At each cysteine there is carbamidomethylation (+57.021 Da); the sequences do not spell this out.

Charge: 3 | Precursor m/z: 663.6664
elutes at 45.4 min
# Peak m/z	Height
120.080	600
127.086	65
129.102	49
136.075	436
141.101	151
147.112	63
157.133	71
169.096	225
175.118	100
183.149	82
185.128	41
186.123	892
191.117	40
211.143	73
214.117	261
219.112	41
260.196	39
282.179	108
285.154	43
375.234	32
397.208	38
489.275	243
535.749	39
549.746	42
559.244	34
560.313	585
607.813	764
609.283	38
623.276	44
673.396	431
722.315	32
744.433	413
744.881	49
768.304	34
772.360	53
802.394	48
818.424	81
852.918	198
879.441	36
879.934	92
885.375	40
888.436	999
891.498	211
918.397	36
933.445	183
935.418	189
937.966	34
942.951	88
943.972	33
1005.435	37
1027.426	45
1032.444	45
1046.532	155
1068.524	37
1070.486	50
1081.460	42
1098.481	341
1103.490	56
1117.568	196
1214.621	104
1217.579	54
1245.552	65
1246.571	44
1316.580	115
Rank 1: NVATDRDYYFALANTVR
How sure: confident, 99%
Other candidates: nothing close
Modified residues: none
Chemical formula: C88H133N25O28
Calculated mass: 1987.9752 Da
Cleavages seen: 14 of 16
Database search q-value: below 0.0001
Protein: Alpha-1,4 glucan phosphorylase (pygl-1, Q9N5U1)
Organism: Caenorhabditis elegans
Fragment matches: 175.118 y1 | 375.234 y3 | 489.275 y4 | 560.313 y5 | 673.396 y6 | 744.433 y7 | 891.498 y8 | 744.881 y12²⁺ | 802.394 y13²⁺ | 852.918 y14²⁺ | 888.436 y15²⁺ | 937.966 y16²⁺ | 214.117 b2 | 285.154 b3 | 772.360 b7 | 935.418 b8 | 1098.481 b9 | 549.746 b9²⁺ | 1245.552 b10 | 623.276 b10²⁺ | 1316.580 b11 | 918.397 b8-NH3 | 1081.460 b9-NH3 | 186.123 a2 | 1070.486 a9 | 157.133 internal AL-CO | 185.128 internal AL | 191.117 internal FA-CO | 219.112 internal FA | 120.080 imm. F | 136.075 imm. Y

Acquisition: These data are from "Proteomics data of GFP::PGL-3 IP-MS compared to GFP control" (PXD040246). Sample species: Caenorhabditis elegans. Recorded for this sample: material: embryos; treatment: heat stress (26 °C); extract: GFP-Trap immunoprecipitation. Peptides were generated by digestion with trypsin. How were the spectra acquired? On Orbitrap Exploris 480, using HCD.